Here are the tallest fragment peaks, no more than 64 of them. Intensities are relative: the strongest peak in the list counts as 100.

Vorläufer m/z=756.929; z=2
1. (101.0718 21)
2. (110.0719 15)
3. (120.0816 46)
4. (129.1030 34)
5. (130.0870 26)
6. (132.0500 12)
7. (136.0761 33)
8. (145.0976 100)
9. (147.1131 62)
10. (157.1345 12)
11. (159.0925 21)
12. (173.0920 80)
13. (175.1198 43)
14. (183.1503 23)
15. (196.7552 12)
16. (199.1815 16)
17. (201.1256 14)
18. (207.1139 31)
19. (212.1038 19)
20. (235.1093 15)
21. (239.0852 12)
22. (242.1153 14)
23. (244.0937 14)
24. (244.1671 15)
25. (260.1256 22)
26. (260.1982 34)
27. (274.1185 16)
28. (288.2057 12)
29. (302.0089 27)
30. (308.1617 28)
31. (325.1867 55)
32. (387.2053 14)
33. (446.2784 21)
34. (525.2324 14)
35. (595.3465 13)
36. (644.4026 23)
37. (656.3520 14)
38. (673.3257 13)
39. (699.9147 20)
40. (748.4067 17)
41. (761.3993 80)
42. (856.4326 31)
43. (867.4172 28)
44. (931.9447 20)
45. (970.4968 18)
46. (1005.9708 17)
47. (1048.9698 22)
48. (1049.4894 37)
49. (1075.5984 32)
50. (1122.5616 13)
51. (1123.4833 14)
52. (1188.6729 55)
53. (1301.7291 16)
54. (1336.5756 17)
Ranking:
1. NPILW(diox)NVADVVIK [probable, 85%]
PTMs: dioxidation on W5
Calculated mass: 1511.8348 Da
Matched intensity: 32%
Backbone bonds with an ion: 8 of 12
Protein: Dolichyl-diphosphooligosaccharide--protein glycosyltransferase subunit 2 (RPN2, P04844)
Residues the ladder does not order: N6-V7, A8-V11
Labelled peaks: {"y1-H2O": 129.1030, "y1-NH3": 130.0870, "y1": 147.1131, "imm. W": 159.0925, "b2": 212.1038, "y2": 260.1982, "b3-NH3": 308.1617, "b3": 325.1867, "y6": 644.4026, "b5": 656.3520, "y12(2+)": 699.9147, "precursor-NH3(2+)": 748.4067, "y9": 1075.5984, "y10": 1188.6729, "y11": 1301.7291}

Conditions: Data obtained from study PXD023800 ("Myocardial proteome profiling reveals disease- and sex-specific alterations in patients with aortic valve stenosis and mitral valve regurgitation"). The sample is from Homo sapiens. Sample conditions: run type: pooled QC; method: Q Exactive HF-X, label-free data-dependent acquisition, unfractionated. The protease used was trypsin. Peptide fragmentation: HCD.